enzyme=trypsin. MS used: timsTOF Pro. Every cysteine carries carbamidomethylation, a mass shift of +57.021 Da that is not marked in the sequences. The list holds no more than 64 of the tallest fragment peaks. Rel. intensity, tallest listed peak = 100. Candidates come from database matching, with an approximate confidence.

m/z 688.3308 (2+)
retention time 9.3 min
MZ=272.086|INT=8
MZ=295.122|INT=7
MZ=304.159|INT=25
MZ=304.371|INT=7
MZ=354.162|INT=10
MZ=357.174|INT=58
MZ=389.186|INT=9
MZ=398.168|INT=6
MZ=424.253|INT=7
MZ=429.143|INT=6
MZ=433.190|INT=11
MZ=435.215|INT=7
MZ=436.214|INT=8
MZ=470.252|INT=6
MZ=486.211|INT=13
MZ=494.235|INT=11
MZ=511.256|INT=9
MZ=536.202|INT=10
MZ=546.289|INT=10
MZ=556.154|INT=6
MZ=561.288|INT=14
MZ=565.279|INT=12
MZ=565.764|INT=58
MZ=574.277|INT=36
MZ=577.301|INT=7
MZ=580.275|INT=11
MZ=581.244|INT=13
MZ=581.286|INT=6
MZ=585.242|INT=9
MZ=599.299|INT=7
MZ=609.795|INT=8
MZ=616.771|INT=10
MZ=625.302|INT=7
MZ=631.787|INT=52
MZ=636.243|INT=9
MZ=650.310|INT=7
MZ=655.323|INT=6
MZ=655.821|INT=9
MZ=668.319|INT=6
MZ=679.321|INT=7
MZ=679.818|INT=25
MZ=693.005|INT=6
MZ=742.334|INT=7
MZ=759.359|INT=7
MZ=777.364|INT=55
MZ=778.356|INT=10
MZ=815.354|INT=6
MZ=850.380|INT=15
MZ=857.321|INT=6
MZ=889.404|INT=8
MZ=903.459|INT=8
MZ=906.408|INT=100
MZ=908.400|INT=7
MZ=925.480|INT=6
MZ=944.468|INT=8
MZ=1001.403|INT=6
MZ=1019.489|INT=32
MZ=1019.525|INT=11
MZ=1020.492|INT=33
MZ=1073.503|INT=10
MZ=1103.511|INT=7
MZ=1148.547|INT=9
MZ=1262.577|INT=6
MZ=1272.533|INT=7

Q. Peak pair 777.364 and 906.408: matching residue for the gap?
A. Spacing 129.044 -> glutamate (E), residue mass 129.043.

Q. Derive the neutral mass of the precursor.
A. 1374.647 Da, found by subtracting 1.00728 from the m/z and multiplying the difference by 2.

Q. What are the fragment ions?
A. 304.159 is y2, 561.288 is y4, 777.364 is y6, 389.186 is y6^2, 906.408 is y7, 1019.489 is y8, 574.277 is y9^2, 1262.577 is y10, 631.787 is y10^2, 357.174 is b3, 470.252 is b4, 599.299 is b5, 759.359 is y6-18, 565.279 is y9-18^2, 565.764 is y9-17^2, 581.286 is b5-18, 668.319 is b6-18, 679.321 is parent-18^2, 679.818 is parent-17^2, 486.211 is internal DQLE, 1020.492 is y8 isotope

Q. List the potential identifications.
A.
1) LDQLESEKEER | confident

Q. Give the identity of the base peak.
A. The peak at m/z 906.408 is assigned to y7, which represents the last 7 residues (ESEKEER), charge 1+.

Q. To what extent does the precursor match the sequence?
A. By calculation the m/z is 688.3386, which means an error of -11.4 ppm.

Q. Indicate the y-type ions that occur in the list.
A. y2, y4, y6, y7, y8, y9 and y10.